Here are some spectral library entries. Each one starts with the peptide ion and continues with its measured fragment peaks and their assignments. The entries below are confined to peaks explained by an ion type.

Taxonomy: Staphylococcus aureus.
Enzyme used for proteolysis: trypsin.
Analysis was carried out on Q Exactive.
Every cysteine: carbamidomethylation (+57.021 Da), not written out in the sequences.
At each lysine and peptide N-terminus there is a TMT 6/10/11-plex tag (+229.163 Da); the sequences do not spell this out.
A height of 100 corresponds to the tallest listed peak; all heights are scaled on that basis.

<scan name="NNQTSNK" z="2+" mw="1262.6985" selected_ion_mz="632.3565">
<mzs>230.170 316.218 344.212 376.275 430.261 458.255 473.291 490.318 558.319 559.343 577.350 623.350 659.366 669.350 670.333 678.397 687.361 746.402 756.383 757.365 774.397 788.446 789.429 806.456 860.445 870.429 888.437 902.488 903.472 920.499</mzs>
<intensities>100 10 29 23 9 22 3 16 13 1 29 15 7 2 1 31 17 2 2 1 9 3 6 12 3 1 13 1 4 20</intensities>
<ion>"whole tag" "a(1)" "b(1)" "y(1)" "a(2)" "b(2)" "y(2)-NH3" "y(2)" "a(3)" "y(3)-H2O" "y(3)" "prec-H2O²⁺" "a(4)" "b(4)-H2O" "b(4)-NH3" "y(4)" "b(4)" "a(5)" "b(5)-H2O" "b(5)-NH3" "b(5)" "y(5)-H2O" "y(5)-NH3" "y(5)" "a(6)" "b(6)-H2O" "b(6)" "y(6)-H2O" "y(6)-NH3" "y(6)"</ion>
</scan>
Confidence: 0.99

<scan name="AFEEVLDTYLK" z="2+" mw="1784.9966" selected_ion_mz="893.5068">
<mzs>120.081 136.076 229.118 230.170 249.123 265.118 273.212 277.118 301.207 312.154 330.166 358.159 359.249 376.275 406.160 420.280 448.275 489.359 493.229 505.228 549.323 577.318 652.422 678.365 706.360 735.459 753.469 777.434 787.418 805.428 850.486 868.496 890.519 918.512 963.570 981.580 1015.528 1033.539 1080.649 1106.591 1116.576 1134.587 1191.683 1209.692 1269.655 1279.639 1297.649 1320.722 1338.735 1382.741 1392.724 1410.734 1467.797 1485.802</mzs>
<intensities>3 7 2 100 1 1 26 3 55 2 2 1 2 76 4 13 30 38 1 2 14 43 28 21 88 3 81 16 1 66 2 36 3 31 2 42 2 84 22 3 13 25 4 18 7 14 14 3 14 2 1 15 2 21</intensities>
<ion>"F immonium" "Y immonium" "internal-EV" "whole tag" "internal-FE-CO" "internal-TY" "a(1)" "internal-FE" "b(1)" "internal-LDT-H2O" "internal-LDT" "internal-EEV" "y(1)-NH3" "y(1)" "internal-FEE" "a(2)" "b(2)" "y(2)" "internal-LDTY" "internal-FEEV" "a(3)" "b(3)" "y(3)" "a(4)" "b(4)" "y(4)-H2O" "y(4)" "a(5)" "b(5)-H2O" "b(5)" "y(5)-H2O" "y(5)" "a(6)" "b(6)" "y(6)-H2O" "y(6)" "b(7)-H2O" "b(7)" "y(7)" "a(8)" "b(8)-H2O" "b(8)" "y(8)-H2O" "y(8)" "a(9)" "b(9)-H2O" "b(9)" "y(9)-H2O" "y(9)" "a(10)" "b(10)-H2O" "b(10)" "y(10)-H2O" "y(10)"</ion>
</scan>
Confidence: 0.99

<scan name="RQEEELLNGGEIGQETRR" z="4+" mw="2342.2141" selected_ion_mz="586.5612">
<mzs>101.071 102.055 112.087 172.072 175.119 186.087 228.134 229.093 230.170 241.082 244.093 259.092 358.135 386.271 415.241 432.268 486.335 497.303 514.330 544.284 561.311 615.378 626.346 643.373 672.342 689.369 744.420 746.391 755.388 772.415 842.447 859.475 873.463 884.431 901.458 971.488 986.548 997.515 1014.542 1045.539 1085.533 1099.632 1102.561 1127.626 1199.578 1216.603 1241.668 1298.690 1327.717 1329.687 1338.686 1355.711 1442.771 1467.730 1484.753 1553.801 1571.813 1597.851 1654.858 1700.855 2169.095</mzs>
<intensities>8 50 22 9 58 6 6 7 10 6 8 5 8 13 11 31 7 9 6 18 7 16 19 23 11 7 21 16 20 26 20 66 38 34 100 4 27 14 79 9 6 16 38 54 24 70 33 26 5 48 15 58 24 15 86 5 13 6 6 10 8</intensities>
<ion>"Q immonium" "E immonium" "R-NH3 immonium" "internal-NG" "y(1)" "internal-GQ" "internal-LN" "internal-NGG" "whole tag" "internal-EE-H2O" "internal-GGE" "internal-EE" "internal-NGGE" "b(1)" "y(3)-NH3" "y(3)" "a(2)" "b(2)-NH3" "b(2)" "y(4)-NH3" "y(4)" "a(3)" "b(3)-NH3" "b(3)" "y(5)-NH3" "y(5)" "a(4)" "y(6)" "b(4)-NH3" "b(4)" "y(7)-NH3" "y(7)" "a(5)" "b(5)-NH3" "b(5)" "y(8)-NH3" "a(6)" "b(6)-NH3" "b(6)" "y(9)" "y(10)-NH3" "a(7)" "y(10)" "b(7)" "y(11)-NH3" "y(11)" "b(8)" "b(9)" "a(10)" "y(12)" "b(10)-NH3" "b(10)" "y(13)" "b(11)-NH3" "b(11)" "y(14)-H2O" "y(14)" "b(12)" "b(13)" "y(15)" "b(17)"</ion>
</scan>
Confidence: 0.99

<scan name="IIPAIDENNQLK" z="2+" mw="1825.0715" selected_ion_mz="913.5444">
<mzs>169.097 230.170 282.181 315.259 343.254 376.276 397.209 428.343 456.339 489.360 600.395 617.418 624.428 685.879 731.464 737.513 845.504 852.539 905.039 956.544 957.519 974.547 1089.575 1202.658 1209.665 1273.694 1337.728 1352.749 1353.723 1370.748 1483.831</mzs>
<intensities>6 100 3 33 95 44 3 14 76 19 3 7 9 4 7 4 9 9 3 2 3 14 13 6 4 5 4 3 10 60 14</intensities>
<ion>"internal-PA" "whole tag" "internal-IPA" "a(1)" "b(1)" "y(1)" "internal-PAID" "a(2)" "b(2)" "y(2)" "y(3)-NH3" "y(3)" "b(4)" "y(10)²⁺" "y(4)" "b(5)" "y(5)" "b(6)" "prec-NH3²⁺" "y(6)-H2O" "y(6)-NH3" "y(6)" "y(7)" "y(8)" "b(9)" "y(9)" "b(10)" "y(10)-H2O" "y(10)-NH3" "y(10)" "y(11)"</ion>
</scan>
Confidence: 0.99